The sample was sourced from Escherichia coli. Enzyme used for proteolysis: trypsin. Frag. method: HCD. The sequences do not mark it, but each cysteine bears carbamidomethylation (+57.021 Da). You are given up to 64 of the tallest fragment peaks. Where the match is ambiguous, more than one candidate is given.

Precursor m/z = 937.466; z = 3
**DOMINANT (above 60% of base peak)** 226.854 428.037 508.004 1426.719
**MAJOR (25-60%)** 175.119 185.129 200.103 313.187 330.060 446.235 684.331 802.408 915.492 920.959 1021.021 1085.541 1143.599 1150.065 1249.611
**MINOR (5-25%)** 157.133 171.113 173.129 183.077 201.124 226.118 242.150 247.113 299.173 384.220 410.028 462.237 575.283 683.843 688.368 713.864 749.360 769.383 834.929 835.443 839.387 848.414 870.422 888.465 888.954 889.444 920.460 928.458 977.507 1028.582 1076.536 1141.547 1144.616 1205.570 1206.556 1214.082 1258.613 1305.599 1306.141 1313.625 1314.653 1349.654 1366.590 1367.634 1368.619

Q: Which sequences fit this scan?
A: IAQAQEESLGDNKPADDLLNLEGVDR
ID confidence: very strong
Could also be: n/a

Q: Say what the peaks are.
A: 157.133 -> a2 | 171.113 -> internal-LG | 173.129 -> internal-SL-CO | 175.119 -> y1 | 185.129 -> b2 | 200.103 -> internal-AQ | 201.124 -> internal-SL | 313.187 -> b3 | 384.220 -> b4 | 446.235 -> y4 | 575.283 -> y5 | 683.843 -> b13-H2O^2+ | 684.331 -> b13-NH3^2+ | 688.368 -> y6 | 713.864 -> y13^2+ | 769.383 -> y14-NH3^2+ | 802.408 -> y7 | 834.929 -> y15^2+ | 839.387 -> b8-H2O | 915.492 -> y8 | 920.959 -> y17^2+ | 977.507 -> y18^2+ | 1021.021 -> y19^2+ | 1028.582 -> y9 | 1076.536 -> y20-H2O^2+ | 1085.541 -> y20^2+ | 1141.547 -> y21-NH3^2+ | 1143.599 -> y10 | 1150.065 -> y21^2+ | 1205.570 -> y22-NH3^2+ | 1214.082 -> y22^2+ | 1249.611 -> y23^2+ | 1258.613 -> y11 | 1313.625 -> y24^2+ | 1367.634 -> b13-NH3 | 1426.719 -> y13